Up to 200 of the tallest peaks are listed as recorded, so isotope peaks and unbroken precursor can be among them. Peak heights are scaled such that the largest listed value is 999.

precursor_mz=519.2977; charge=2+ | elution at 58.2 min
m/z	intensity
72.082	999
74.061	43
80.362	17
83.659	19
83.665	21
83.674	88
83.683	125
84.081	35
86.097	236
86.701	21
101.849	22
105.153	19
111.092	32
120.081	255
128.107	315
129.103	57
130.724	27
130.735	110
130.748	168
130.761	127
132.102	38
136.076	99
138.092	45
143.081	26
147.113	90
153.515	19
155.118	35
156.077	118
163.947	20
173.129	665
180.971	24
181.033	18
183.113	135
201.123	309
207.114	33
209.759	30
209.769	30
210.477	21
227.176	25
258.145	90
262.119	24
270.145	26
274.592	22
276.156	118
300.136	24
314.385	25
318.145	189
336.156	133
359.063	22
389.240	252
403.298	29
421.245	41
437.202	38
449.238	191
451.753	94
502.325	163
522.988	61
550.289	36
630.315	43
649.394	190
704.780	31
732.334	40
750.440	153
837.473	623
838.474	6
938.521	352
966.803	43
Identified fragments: 72.082 = imm. V, 173.129 = a2, 837.473 = y7, 938.521 = y8, 201.123 = b2, 120.081 = imm. F, 389.240 = y3, 86.097 = imm. L/I, 449.238 = internal-STFI, 649.394 = y5, 318.145 = internal-STF-H2O, 502.325 = y4, 750.440 = y6, 183.113 = b2-H2O, 336.156 = internal-STF, 276.156 = y2, 258.145 = y2-H2O, 147.113 = y1, 129.103 = y1-H2O, 74.061 = imm. T, 437.202 = internal-TSTF, 84.081 = imm. K-NH3, 270.145 = b3-H2O, 227.176 = internal-II, 838.474 = y7 M+1
Possible identities:
1. VTSTFIIEK | 0.99
Molecular formula: C48H80N10O15; Calculated mass: 1036.5805 Da; Precursor mass error: +0.4 ppm; Intensity explained: 71%; Observed mass: 1036.581 Da; Order not shown by the fragments: none

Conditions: The specimen is from Homo sapiens. Tumor homogenized in CHAPS lysis buffer; MHC class I peptides immunoprecipitated with W6/32 antibody beads, dried; nano-LC C18 56-min gradient on Q Exactive HF, data-dependent top-20 MS/MS. Sample details: material: ovarian tumor tissue; clinical group: high-grade serous ovarian carcinoma; extract: MHC class I immunoprecipitated peptides (W6/32). Digestion: none; peptides measured without protease treatment. For these measurements the instrument was Q Exactive HF.